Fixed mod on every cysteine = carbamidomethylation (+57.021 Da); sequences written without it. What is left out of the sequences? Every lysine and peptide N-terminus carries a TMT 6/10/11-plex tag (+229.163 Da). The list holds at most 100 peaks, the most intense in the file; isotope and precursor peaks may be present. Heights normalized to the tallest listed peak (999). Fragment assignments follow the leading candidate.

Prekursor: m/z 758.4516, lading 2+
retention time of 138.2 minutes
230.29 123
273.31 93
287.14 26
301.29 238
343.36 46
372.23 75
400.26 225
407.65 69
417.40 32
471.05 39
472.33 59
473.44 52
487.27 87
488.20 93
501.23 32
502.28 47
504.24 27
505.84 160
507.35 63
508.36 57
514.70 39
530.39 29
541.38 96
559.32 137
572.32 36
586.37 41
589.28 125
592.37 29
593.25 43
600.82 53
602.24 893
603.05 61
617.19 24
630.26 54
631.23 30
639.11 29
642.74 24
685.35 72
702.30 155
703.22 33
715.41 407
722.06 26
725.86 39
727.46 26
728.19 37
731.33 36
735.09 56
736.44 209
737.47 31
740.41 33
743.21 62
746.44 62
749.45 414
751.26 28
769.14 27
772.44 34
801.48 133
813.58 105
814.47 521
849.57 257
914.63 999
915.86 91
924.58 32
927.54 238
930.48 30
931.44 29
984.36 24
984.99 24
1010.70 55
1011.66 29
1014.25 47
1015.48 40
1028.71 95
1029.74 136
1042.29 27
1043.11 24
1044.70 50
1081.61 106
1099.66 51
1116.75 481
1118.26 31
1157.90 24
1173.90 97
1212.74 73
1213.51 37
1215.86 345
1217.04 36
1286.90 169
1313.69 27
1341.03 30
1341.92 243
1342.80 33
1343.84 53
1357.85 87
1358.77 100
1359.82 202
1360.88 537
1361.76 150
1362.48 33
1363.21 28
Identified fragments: 417.40 [y3] | 488.20 [y4] | 589.28 [y5] | 702.30 [y6] | 801.48 [y7] | 914.63 [y8] | 1029.74 [y9] | 1116.75 [y10] | 1215.86 [y11] | 301.29 [b1] | 400.26 [b2] | 487.27 [b3] | 602.24 [b4] | 715.41 [b5] | 814.47 [b6] | 927.54 [b7] | 1028.71 [b8] | 1212.74 [b10] | 1341.92 [b11] | 287.14 [y2-NH3] | 572.32 [y5-NH3] | 685.35 [y6-NH3] | 1010.70 [b8-H2O] | 1081.61 [b9-H2O] | 273.31 [a1] | 372.23 [a2] | 749.45 [prec-H2O^2] | 603.05 [b4+i] | 703.22 [y6+i] | 1217.04 [y11+i] | 1342.80 [b11+i]
Likeliest peptide: AVSDLVLTALER
How sure: confident, 99%
Modifications: only the fixed ones | Elemental formula: C64[13C]4H119N16[15N]O21 | Theoretical neutral mass: 1514.8871 Da | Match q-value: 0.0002 | Species: Paratrimastix pyriformis

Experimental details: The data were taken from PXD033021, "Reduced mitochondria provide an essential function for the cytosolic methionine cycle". Sample organism: Paratrimastix pyriformis. Sample conditions: material: cells; tmt channels: differential centrifugation subcellular fractions (LOPIT). Proteins were subjected to digestion with trypsin. Tandem mass spectra were obtained on Orbitrap Fusion by means of CID fragmentation. Expect fragment mass errors of up to 0.5 m/z.